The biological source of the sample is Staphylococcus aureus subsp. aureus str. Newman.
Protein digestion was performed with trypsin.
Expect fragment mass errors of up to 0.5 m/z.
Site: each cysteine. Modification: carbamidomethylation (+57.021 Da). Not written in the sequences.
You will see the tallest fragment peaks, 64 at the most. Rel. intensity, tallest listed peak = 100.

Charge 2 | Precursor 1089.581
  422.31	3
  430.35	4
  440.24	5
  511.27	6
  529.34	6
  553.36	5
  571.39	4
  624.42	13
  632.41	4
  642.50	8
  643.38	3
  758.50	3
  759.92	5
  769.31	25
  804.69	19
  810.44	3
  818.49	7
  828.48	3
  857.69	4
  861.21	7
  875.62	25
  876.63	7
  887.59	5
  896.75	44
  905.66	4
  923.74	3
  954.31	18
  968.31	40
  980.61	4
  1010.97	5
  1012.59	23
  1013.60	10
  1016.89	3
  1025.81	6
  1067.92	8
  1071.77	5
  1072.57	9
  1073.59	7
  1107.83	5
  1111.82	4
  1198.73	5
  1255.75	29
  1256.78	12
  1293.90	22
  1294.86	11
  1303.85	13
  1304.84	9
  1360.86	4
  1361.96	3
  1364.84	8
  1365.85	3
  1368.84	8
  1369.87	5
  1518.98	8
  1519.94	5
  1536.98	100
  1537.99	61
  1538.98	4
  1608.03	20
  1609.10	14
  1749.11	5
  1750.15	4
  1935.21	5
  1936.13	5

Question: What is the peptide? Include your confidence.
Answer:
#1 TGIDALAPALGSVHGPYKGEPK | 99%

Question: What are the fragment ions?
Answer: b5-H2O 440.24, b6-H2O 553.36, b6 571.39, b7-H2O 624.42, b7 642.50, b7+i 643.38, y15(2+) 769.31, y16(2+) 804.69, b9 810.44, y7 818.49, y8-H2O 857.69, y17(2+) 861.21, y8 875.62, y8+i 876.63, y18-H2O(2+) 887.59, y18(2+) 896.75, b10-H2O 905.66, b10 923.74, y19(2+) 954.31, b20(2+) 968.31, b11 980.61, y9 1012.59, y9+i 1013.60, y10 1111.82, y11 1198.73, y12 1255.75, y12+i 1256.78, b14 1303.85, b14+i 1304.84, b15 1360.86, b15+i 1361.96, y13 1368.84, y13+i 1369.87, y15-H2O 1518.98, y15 1536.98, y15+i 1537.99, y16 1608.03, y16+i 1609.10, b18 1749.11, b18+i 1750.15, b20 1935.21, b20+i 1936.13

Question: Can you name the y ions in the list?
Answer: y7, y8, y9, y10, y11, y12, y13, y15, y16, y17, y18 and y19.

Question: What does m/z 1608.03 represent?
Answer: The ion y16 gives the peak at m/z 1608.03; it corresponds to the last 16 residues (APALGSVHGPYKGEPK), charge 1+.

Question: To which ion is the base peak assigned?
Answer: mz=1536.98; ion=y15; description=the last 15 residues (PALGSVHGPYKGEPK), charge 1+